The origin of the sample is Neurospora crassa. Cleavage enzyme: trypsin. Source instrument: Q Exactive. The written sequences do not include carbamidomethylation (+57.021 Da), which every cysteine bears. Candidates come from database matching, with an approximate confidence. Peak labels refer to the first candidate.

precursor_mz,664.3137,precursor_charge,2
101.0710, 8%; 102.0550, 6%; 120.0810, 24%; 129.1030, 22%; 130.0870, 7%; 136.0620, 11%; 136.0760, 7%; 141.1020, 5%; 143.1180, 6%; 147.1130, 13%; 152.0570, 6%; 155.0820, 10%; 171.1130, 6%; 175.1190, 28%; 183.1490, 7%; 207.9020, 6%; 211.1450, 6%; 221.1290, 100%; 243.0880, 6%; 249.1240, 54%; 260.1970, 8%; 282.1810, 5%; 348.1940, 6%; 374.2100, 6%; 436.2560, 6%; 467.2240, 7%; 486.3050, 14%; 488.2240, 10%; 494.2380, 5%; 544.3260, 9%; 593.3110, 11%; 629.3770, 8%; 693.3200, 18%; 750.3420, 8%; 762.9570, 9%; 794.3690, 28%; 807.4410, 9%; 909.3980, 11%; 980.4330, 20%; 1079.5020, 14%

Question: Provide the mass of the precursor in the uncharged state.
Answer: Evaluating 2 × (m/z − 1.00728) gives 1326.613 Da.

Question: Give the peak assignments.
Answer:
175.1190	y1
467.2240	y3
693.3200	y5
794.3690	y6
909.3980	y7
980.4330	y8
1079.5020	y9
249.1240	b2
348.1940	b3
221.1290	a2
143.1180	internal VA-CO
171.1130	internal VA
102.0550	immonium E
120.0810	immonium F
136.0760	immonium Y

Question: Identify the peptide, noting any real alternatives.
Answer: TFVADTPEYER, probability 99%

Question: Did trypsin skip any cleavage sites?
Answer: None were missed.

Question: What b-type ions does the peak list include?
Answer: b2 and b3.

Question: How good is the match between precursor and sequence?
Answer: By calculation the m/z is 664.3119, which means an error of +2.7 ppm.

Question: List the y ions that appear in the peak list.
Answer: y1, y3, y5, y6, y7, y8 and y9.